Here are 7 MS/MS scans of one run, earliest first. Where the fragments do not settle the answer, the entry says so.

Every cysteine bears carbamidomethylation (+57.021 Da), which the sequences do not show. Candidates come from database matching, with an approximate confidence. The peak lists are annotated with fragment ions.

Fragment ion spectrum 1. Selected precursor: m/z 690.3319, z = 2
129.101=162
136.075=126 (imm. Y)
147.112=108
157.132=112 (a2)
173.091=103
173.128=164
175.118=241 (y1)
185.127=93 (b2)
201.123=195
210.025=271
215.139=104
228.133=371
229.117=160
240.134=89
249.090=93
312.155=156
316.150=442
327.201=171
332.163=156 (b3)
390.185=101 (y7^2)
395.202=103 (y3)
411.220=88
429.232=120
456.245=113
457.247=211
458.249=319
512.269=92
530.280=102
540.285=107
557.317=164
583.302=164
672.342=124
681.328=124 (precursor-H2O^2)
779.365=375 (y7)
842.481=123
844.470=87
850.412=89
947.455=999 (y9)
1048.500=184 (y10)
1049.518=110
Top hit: ALM(ox)TPAPSAEYGR
Estimated probability: 99%
Formula: C59H94N16O20S; Termini: one end was not made by the enzyme

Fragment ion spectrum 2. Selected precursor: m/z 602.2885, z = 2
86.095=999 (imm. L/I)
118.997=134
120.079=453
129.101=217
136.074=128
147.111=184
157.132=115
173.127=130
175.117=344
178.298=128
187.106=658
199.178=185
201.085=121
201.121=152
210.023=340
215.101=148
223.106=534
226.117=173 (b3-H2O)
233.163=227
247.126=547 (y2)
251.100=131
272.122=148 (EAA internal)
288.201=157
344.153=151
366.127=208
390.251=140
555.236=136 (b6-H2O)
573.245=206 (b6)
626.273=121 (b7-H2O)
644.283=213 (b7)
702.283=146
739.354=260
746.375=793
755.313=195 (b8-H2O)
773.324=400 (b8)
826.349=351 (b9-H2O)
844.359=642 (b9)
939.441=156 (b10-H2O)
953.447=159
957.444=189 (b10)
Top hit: AATEEAAEALID
Estimated probability: 90%
Formula: C50H82N12O22; Termini: one end was not made by the enzyme

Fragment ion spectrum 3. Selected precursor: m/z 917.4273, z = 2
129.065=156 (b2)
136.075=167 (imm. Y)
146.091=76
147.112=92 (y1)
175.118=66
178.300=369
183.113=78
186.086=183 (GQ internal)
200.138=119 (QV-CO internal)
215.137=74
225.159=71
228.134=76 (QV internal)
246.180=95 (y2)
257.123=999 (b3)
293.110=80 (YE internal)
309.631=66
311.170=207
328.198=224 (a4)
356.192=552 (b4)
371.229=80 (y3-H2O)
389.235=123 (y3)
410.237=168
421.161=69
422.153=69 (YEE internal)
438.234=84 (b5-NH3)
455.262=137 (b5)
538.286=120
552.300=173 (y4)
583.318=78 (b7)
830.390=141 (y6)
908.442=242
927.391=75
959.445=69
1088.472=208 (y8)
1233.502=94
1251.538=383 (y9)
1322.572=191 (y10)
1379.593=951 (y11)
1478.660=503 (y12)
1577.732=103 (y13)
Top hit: AGQVVGAYEEYDYE(me)VK
Estimated probability: 90%
Formula: C83H120N18O29

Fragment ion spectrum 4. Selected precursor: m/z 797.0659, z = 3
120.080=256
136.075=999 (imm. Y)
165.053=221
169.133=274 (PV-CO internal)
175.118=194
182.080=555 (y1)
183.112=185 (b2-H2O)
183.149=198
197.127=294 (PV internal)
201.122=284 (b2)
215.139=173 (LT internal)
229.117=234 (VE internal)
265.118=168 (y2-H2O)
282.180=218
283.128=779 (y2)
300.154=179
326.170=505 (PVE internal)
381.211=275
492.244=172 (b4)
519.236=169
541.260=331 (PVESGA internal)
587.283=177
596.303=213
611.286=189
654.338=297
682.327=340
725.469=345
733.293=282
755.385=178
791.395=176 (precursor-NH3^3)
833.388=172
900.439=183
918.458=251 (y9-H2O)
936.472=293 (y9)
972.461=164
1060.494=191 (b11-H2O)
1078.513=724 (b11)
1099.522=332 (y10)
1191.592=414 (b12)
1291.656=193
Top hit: ISYQGTGSGLNIVYPVESGALTY
Estimated probability: 90%
Formula: C108H165N25O36; Source protein: Methanogen extracellular protein (TIGR04279 family) (MMP0369, Q6M0A2); Position in protein: 378-400; Taxon: Methanococcus maripaludis; Termini: one end was not made by the enzyme

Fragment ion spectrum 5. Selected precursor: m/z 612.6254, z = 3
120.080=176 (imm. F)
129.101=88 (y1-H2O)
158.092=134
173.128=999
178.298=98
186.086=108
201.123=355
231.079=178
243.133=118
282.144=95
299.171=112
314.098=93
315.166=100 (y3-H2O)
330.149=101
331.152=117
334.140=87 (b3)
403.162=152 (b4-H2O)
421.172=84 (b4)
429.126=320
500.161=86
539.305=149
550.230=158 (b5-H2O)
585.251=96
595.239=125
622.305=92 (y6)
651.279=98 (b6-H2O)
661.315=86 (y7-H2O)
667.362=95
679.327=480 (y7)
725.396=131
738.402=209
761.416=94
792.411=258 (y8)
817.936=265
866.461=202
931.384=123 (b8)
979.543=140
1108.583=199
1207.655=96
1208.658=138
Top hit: (+26)-SGYSFTFDIIGTSTADK
Estimated probability: 35%

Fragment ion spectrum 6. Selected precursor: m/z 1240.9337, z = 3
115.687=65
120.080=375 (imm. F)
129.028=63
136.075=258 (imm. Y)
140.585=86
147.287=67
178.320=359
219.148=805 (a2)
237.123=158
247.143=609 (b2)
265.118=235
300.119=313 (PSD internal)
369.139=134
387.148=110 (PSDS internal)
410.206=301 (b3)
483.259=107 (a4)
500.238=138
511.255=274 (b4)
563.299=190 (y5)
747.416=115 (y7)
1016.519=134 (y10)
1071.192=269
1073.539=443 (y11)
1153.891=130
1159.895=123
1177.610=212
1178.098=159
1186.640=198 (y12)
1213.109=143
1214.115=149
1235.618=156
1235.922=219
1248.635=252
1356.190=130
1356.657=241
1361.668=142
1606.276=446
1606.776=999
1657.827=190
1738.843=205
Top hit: FVYTPSDSLSEAAENAITGAGHAIMIGGPDAISETVK as its M+1 isotope
Estimated probability: 35%
Other candidates: FVYTPSDSLSEAAEN(deam)AITGAGHAIMIGGPDAISETVK, 25%
The extra dalton could be deamidation or an isotope peak.

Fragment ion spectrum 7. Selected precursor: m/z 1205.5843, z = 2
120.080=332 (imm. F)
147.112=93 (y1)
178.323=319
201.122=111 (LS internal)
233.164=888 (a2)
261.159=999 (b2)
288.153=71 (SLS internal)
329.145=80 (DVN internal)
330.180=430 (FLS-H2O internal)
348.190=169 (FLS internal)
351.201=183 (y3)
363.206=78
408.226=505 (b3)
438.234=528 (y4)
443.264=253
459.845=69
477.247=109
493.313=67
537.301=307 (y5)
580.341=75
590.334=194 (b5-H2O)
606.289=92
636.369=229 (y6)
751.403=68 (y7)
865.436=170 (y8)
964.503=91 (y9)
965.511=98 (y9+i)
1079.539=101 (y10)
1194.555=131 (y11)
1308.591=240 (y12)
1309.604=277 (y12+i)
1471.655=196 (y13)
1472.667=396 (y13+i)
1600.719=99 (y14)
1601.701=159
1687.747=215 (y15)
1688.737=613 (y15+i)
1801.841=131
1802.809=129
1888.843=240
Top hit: FIFLSLSEYNDDVNDVVSGFK as its M+2 isotope
Estimated probability: 98%
Formula: C111H162N24O36; Source protein: Abortive phage infection protein C-terminal domain-containing protein (MMP0481, Q6LZZ2); Position in protein: 147-167; Taxon: Methanococcus maripaludis

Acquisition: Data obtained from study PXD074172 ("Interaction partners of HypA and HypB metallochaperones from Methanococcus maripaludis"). This sample is of Methanococcus maripaludis origin. The study identifies proteins that interact with the nickel metallochaperones HypA and HypB in the methanogen Methanococcus maripaludis. Strep-tagged HypA or HypB was overexpressed in M. maripaludis and affinity purified, and co-purifying proteins were identified by LC-MS/MS. Recorded for this sample: material: Strep-Tactin affinity-purified protein complexes. The protease here was trypsin. Spectra from Orbitrap Fusion Lumos.